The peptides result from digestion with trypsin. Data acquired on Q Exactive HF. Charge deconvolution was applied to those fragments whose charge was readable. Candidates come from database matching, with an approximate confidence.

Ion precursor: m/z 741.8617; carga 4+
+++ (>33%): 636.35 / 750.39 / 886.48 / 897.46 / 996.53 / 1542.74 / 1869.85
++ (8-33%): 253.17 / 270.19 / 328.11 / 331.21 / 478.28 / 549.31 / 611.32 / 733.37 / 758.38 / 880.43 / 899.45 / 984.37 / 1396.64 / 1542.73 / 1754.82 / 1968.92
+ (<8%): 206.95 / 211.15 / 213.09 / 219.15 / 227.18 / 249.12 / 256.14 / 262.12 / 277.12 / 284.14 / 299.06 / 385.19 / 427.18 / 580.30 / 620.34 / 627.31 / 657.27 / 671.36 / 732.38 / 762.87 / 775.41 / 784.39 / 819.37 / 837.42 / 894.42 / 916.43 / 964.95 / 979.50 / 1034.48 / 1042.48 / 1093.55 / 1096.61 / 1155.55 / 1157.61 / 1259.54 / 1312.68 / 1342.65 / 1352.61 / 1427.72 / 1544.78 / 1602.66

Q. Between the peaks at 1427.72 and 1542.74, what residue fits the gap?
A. It works out to 115.02, which fits aspartate (D) (residue mass 115.03).

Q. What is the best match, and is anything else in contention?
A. IRPEDFKPLSEDDPDDVVFNSAFGVR
Confidence: very high
Other possibilities: none

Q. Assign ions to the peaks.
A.
ion	m/z
internal PL	211.15
internal DP	213.09
b2-NH3	253.17
internal FN	262.12
b2	270.19
internal DDP	328.11
y3	331.21
internal PDDV	427.18
y4	478.28
y5	549.31
b5	611.32
y6	636.35
y7-H2O	732.38
y7-NH3	733.37
y7	750.39
b6	758.38
b13-H2O^2+	762.87
y8-NH3	880.43
b7	886.48
y8	897.46
y9-NH3	979.50
y9	996.53
b9	1096.61
b11	1312.68
b12	1427.72
b13	1542.74
b15	1754.82
b16	1869.85
b17	1968.92

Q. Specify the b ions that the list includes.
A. b2, b5, b6, b7, b9, b11, b12, b13, b15, b16 and b17.